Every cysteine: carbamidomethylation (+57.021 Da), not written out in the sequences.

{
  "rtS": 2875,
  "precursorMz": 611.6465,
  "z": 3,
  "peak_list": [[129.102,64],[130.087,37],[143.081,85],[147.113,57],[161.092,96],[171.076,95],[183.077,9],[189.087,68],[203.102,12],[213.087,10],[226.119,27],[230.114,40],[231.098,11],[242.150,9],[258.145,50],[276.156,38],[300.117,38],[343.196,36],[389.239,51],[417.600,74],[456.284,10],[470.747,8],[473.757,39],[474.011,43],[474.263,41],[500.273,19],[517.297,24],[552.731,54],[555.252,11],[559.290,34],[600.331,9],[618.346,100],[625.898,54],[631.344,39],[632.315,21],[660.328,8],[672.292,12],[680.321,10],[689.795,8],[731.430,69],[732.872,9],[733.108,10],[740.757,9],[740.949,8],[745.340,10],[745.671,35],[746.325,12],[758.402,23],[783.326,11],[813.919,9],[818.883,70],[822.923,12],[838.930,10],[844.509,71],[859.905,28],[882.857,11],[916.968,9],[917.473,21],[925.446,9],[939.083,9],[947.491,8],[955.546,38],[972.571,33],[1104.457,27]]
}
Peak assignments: 129.102 y1-H2O; 130.087 y1-NH3; 147.113 y1; 161.092 a2; 171.076 b2-H2O; 189.087 b2; 203.102 int. TE-CO; 213.087 int. TE-H2O; 230.114 int. TQ; 231.098 int. TE; 242.150 int. QL; 258.145 y2-H2O; 276.156 y2; 300.117 b3-H2O; 343.196 int. LTQ; 389.239 y3; 456.284 int. QLLT; 500.273 y4-NH3; 517.297 y4; 600.331 y5-H2O; 618.346 y5; 731.430 y6; 758.402 y13++; 813.919 y14-H2O++; 822.923 y14++; 844.509 y7; 916.968 precursor++; 955.546 y8-NH3; 972.571 y8
Shortlist:
1. STEADDNKQLLTQLEK (almost certain, 99%)
Modified residues: none
Molecular formula: C76H129N21O31
Theoretical neutral mass: 1831.9163 Da
Bonds covered: 10 of 15
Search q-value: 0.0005
Observed mass: 1831.918 Da
Residues the ladder does not order: S1-T2, A4-K8

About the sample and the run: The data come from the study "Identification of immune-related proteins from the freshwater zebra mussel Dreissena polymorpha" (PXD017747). The sample derives from Dreissena polymorpha. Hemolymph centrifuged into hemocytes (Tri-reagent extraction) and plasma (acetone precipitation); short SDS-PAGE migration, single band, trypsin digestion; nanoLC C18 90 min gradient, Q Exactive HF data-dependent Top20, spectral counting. For digestion, trypsin was used. Spectra were acquired on Q Exactive HF.